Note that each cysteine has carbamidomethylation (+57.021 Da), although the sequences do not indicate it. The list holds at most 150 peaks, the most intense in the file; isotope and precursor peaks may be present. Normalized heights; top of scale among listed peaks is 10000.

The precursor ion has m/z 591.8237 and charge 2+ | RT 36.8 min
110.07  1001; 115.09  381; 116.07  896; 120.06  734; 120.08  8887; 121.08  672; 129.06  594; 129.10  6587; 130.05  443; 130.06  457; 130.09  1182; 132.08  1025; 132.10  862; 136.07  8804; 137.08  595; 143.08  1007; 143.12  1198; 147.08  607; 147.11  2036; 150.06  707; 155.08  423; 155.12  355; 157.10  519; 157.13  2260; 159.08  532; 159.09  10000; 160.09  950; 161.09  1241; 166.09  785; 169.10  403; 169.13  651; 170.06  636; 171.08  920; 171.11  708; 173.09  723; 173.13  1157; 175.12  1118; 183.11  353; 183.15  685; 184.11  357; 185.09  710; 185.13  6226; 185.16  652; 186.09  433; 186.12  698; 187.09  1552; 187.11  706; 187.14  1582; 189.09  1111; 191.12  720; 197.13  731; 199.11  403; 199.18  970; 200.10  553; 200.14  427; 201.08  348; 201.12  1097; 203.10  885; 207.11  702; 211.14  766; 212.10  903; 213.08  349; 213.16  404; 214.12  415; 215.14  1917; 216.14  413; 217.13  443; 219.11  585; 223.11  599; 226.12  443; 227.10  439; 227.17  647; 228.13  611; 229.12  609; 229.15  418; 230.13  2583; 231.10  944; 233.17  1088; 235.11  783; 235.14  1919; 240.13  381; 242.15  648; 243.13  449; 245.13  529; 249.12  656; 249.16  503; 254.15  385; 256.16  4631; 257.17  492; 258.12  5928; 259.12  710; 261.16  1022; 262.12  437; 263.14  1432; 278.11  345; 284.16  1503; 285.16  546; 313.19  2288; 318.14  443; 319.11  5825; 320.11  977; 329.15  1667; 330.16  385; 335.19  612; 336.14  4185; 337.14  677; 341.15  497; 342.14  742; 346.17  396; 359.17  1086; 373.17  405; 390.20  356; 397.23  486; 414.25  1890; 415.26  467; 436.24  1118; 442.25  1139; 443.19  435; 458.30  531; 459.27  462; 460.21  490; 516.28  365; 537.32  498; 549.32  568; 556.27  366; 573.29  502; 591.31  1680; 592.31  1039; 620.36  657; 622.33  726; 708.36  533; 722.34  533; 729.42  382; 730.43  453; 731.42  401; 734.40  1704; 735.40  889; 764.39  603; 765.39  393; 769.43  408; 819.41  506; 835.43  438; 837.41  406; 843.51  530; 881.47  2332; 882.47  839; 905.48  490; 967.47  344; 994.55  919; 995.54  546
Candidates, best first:
#1 STLFNAITSTK - high, 99%
Modified residues: none | Molecular formula: C52H87N13O18 | Explained intensity: 20% | Cleavages seen: 8 of 10 | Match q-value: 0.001 | Observed mass: 1181.633 Da | Order not fixed by the main ion series: S1-T2, S9-T10
Fragment assignments:
ion	m/z
imm F	120.08
y1-H2O	129.10
y8	881.47
y1	147.11
y7	734.40
b3-H2O	284.16
a2	161.09
y1-NH3	130.09
y4	436.24
b2	189.09
b2-H2O	171.08
y9	994.55
y7 13C	735.40
y8 13C	882.47
imm F 13C	121.08
y6	620.36
y3	335.19
y5	549.32

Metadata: The study tests how 312 therapeutic compounds affect the metaproteomes of six ex vivo cultured human gut microbiota, looking at functional redundancy and antimicrobial resistance proteins. This deposit holds two label-free runs from the drug-screen plates. Enzyme used for proteolysis: trypsin. The measurements used Orbitrap Exploris 480 as the mass spectrometer and HCD for fragmentation.